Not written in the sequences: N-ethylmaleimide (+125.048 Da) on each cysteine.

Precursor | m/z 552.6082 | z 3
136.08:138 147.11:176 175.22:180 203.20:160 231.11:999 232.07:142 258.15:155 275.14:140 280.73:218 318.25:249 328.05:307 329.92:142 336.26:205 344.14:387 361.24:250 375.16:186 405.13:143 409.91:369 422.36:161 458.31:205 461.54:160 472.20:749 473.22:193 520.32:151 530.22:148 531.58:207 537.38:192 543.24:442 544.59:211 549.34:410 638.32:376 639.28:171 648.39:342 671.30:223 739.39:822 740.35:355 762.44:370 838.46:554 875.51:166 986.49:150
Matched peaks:
y_1 +K 147.11
y_2 +Q 275.14
y_3 +F 422.36
y_4 +D 537.38
y_5 +T 638.32
y_6 +T 739.39
y_7 +V 838.46
b_2 +(+26)-FG 231.11
b_3 +I 344.14
b_4 +Q 472.20
b_5 +A 543.24
b_6 +Q 671.30
b_6++ 336.26
b_7++ +M(ox) 409.91
y_2-NH3 258.15
y_3-NH3 405.13
y_4-NH3 520.32
a_2 203.20
b_4 iso1 473.22
y_5 iso1 639.28
y_6 iso1 740.35
Ranking: {"(+26)-FGIQAQM(ox)VTTDFQK": "very likely"}
Modifications: an acetaldehyde adduct on the N-terminus and oxidation on M7
Explained intensity: 63%
Observed mass: 1654.803 Da

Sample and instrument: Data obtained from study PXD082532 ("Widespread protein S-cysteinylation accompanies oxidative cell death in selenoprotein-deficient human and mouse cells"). Species listed for the study: Homo sapiens and Mus musculus. Sample details: extract: in-gel tryptic digest. Digestion enzyme: trypsin. The measurements used Orbitrap Fusion Lumos as the mass spectrometer and HCD for fragmentation. Low-resolution MS/MS; allow 0.5 m/z on fragment masses.